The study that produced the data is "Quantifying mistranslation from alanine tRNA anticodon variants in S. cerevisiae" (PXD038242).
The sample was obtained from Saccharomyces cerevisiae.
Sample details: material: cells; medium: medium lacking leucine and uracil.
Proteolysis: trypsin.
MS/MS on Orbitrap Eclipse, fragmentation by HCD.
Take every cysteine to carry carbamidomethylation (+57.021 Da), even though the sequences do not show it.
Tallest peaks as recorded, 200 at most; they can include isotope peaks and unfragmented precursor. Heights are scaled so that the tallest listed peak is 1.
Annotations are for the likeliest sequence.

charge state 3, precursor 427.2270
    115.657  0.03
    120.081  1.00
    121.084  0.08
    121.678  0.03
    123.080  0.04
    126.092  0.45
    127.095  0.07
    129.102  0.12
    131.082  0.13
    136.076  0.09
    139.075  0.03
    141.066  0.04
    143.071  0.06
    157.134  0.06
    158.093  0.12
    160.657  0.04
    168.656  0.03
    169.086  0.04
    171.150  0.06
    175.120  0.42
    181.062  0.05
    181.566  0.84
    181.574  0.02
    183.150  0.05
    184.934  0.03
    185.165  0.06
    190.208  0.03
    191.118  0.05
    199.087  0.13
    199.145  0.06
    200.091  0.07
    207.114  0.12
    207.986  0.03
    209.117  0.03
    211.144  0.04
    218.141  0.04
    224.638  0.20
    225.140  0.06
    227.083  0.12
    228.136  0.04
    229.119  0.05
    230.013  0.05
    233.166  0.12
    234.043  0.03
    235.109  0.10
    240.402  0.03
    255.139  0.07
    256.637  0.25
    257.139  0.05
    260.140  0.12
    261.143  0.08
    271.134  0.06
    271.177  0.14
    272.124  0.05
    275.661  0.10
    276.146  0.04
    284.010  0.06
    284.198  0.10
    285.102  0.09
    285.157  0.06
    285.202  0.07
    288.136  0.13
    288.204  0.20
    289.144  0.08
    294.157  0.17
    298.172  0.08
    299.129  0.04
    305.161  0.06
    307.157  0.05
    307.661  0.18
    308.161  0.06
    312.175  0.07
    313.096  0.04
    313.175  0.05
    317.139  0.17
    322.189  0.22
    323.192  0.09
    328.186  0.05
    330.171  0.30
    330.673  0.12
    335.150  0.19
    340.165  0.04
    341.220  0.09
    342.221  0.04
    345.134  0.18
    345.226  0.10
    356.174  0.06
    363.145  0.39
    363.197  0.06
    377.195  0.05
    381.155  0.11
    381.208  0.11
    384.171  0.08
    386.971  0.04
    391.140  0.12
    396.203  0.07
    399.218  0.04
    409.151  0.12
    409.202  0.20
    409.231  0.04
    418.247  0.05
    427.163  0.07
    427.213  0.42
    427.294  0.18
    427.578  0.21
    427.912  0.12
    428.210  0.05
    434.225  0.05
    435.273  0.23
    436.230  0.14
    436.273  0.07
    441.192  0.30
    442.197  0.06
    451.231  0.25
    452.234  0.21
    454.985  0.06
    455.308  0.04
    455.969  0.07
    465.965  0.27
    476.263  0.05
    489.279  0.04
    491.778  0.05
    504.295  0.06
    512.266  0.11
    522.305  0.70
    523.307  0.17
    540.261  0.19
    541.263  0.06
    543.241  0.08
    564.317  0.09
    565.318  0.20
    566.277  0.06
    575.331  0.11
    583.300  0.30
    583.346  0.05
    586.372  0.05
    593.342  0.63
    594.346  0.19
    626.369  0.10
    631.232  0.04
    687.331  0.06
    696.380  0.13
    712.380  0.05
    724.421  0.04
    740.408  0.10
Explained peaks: 120.08: F immonium | 522.31: y4 | 593.34: y5 | 175.12: y1 | 441.19: b4 | 435.27: y3 | 288.20: y2 | 540.26: b5 | 594.35: y5 13C | 523.31: y4 13C | 294.16: b3 | 271.18: y2-NH3 | 129.10: a2 | 158.09: y1-NH3 | 575.33: y5-H2O | 512.27: a5 | 740.41: y6 | 121.08: F immonium 13C | 384.17: int VHM(ox) | 436.27: y3 13C | 442.20: b4 13C | 541.26: b5 13C | 687.33: b6 | 504.30: y4-H2O | 418.25: y3-NH3 | 377.20: b4-CH4SO | 476.26: b5-CH4SO | 218.14: y3 2+ | 276.15: b3-H2O
Peptide matches: {"GVHM(ox)VFASFIR": "99%"}
Molecular formula: C59H90N16O14S
Monoisotopic mass: 1278.6543 Da
Error: +3.8 ppm
Share of listed intensity explained: 32%
Backbone bonds with an ion: 8 of 10
Protein match: Pyruvate kinase 1 (CDC19, P00549)